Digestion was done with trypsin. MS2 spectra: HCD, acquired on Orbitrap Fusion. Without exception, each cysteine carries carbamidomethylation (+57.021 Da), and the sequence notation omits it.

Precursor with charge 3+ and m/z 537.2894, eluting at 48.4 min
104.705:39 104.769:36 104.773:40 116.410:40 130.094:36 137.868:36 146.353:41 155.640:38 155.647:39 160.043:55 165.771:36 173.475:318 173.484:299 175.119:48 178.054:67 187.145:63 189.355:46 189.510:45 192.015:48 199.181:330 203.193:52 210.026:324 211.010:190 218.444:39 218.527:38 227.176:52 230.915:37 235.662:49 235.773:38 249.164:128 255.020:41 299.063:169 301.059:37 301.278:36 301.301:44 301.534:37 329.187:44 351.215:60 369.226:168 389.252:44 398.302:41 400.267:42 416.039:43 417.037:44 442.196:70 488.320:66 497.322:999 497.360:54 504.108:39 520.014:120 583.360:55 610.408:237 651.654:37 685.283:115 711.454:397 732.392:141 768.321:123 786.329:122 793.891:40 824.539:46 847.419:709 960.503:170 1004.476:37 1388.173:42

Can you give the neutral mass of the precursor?
1608.846 Da. Working: subtract the proton mass 1.00728 from the m/z, then multiply by 3.

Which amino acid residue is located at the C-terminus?
That is lysine (K).

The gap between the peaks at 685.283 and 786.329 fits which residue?
It works out to 101.046, which fits threonine (T) (residue mass 101.048).

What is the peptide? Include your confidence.
- NPQTDETITLPPRK (prob. 99%)

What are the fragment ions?
400.267 y3 | 497.322 y4 | 249.164 y4²⁺ | 610.408 y5 | 711.454 y6 | 824.539 y7 | 685.283 b6 | 786.329 b7 | 768.321 b7-H2O | 351.215 PPR internal | 442.196 PQTD internal
Another precursor seems to contribute: LLDEDVTLR, charge 2, m/z 537.29; its peaks: 175.119 y1 | 227.176 b2 | 389.252 y3 | 488.320 y4 | 732.392 y6 | 847.419 y7 | 960.503 y8